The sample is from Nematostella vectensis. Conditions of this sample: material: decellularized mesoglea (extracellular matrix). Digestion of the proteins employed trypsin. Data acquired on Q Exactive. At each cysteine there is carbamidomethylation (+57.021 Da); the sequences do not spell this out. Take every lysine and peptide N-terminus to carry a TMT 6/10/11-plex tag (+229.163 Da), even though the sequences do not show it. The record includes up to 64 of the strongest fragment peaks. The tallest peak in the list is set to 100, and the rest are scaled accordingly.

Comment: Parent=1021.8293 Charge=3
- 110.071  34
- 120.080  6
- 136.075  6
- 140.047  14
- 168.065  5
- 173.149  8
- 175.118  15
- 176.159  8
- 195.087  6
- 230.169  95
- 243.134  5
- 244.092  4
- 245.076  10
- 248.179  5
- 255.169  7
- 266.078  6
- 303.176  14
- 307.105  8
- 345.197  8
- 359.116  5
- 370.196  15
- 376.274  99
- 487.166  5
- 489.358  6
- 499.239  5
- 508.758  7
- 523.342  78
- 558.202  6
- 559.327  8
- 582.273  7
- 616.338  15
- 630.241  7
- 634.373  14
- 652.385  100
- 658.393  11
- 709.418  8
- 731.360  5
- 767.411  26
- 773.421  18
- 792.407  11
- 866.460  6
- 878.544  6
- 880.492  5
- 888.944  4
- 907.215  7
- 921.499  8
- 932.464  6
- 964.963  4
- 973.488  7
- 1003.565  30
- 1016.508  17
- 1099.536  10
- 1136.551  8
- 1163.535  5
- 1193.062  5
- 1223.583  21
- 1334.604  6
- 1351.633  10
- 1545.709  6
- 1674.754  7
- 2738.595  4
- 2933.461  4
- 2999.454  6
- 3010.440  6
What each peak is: y1+ +R = 175.118 | y2+ +Q = 303.176 | y5+ +AIE = 616.338 | y6+ +D = 731.360 | y8+ +LE = 973.488 | y9+ +Y = 1136.551 | y10+ +S = 1223.583 | y11+ +Q = 1351.633 | y13+ +GH = 1545.709 | y14+ +E = 1674.754 | b1+ +D = 345.197 | b3+ +IT = 559.327 | b4+ +V = 658.393 | b5+ +D = 773.421 | b7+ +QD = 1016.508 | b8+ +M[+15.9949] = 1163.535 | y11-NH3+ = 1334.604 | b8-CH4SO+ = 1099.536 | int DQD = 359.116 | immonium H = 110.071 | immonium Y = 136.075 | cleaved tag = 230.169
Possible identities:
- DITVDQDM[+15.9949]ILEGHQSYLEDAIEQR (99%)
Modifications: oxidation on M8; Calculated monoisotopic mass: 3062.4706 Da; Precursor error: -1.5 ppm; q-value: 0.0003; Protein: RNA-dependent RNA polymerase (NEMVEDRAFT_v1g70181, A7SSD5); Residues: 491-514; Species: Nematostella vectensis; Residues the ladder does not order: I2-T3, Q6-D7, G12-H13, L17-E18, A20-E22